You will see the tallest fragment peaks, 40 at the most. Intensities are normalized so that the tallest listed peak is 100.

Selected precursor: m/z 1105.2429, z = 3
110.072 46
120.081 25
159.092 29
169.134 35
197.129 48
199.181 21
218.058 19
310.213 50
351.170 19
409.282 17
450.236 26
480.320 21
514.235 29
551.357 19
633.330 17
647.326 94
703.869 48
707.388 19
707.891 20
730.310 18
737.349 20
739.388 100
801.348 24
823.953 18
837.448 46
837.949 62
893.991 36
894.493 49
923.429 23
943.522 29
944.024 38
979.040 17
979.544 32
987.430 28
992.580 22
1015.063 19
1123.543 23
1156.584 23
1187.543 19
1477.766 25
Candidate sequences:
1) IIQM[Oxidation]LQHFEHLAPVLVAAVSLWATDYGM[Oxidation]K, probability 99%
Mods: oxidation on M4 and oxidation on M28 | Molecular formula: C153H237N37O41S2 | Backbone bonds with an ion: 14 of 28 | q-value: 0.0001 | From protein: Condensin complex subunit 1 (NCAPD2, Q15021) | Taxon: Homo sapiens
Peak labels: 351.170 y3, 514.235 y4, 730.310 y6, 801.348 y7, 987.430 y8, 1187.543 y10, 1156.584 b9, 647.326 b10^2+, 703.869 b11^2+, 1477.766 b12, 739.388 b12^2+, 837.448 b14^2+, 893.991 b15^2+, 943.522 b16^2+, 979.040 b17^2+, 450.236 y4-CH4SO, 737.349 y7-CH4SO, 923.429 y8-CH4SO, 1123.543 y10-CH4SO, 551.357 b5-CH4SO, 199.181 a2, 169.134 int(PV-CO), 197.129 int(PV), 310.213 int(PVL), 409.282 int(PVLV), 480.320 int(PVLVA), 110.072 imm. H, 120.081 imm. F, 159.092 imm. W, 837.949 b14^2+ M+1, 894.493 b15^2+ M+1, 944.024 b16^2+ M+1, 979.544 b17^2+ M+1

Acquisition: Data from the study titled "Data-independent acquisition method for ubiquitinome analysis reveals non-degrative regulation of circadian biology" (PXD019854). Sample origin: Homo sapiens. Experimental condition: strain: U2OS; material: cells; treatment: MG132 (proteasome inhibitor); dose: 10 µM; time: 4 h; medium: DMEM with 10% fetal bovine serum; extract: diGly (K-ε-GG) antibody enrichment; fraction: pool P1. Peptides were produced with trypsin as the protease. Note that the data were acquired on Q Exactive with HCD fragmentation.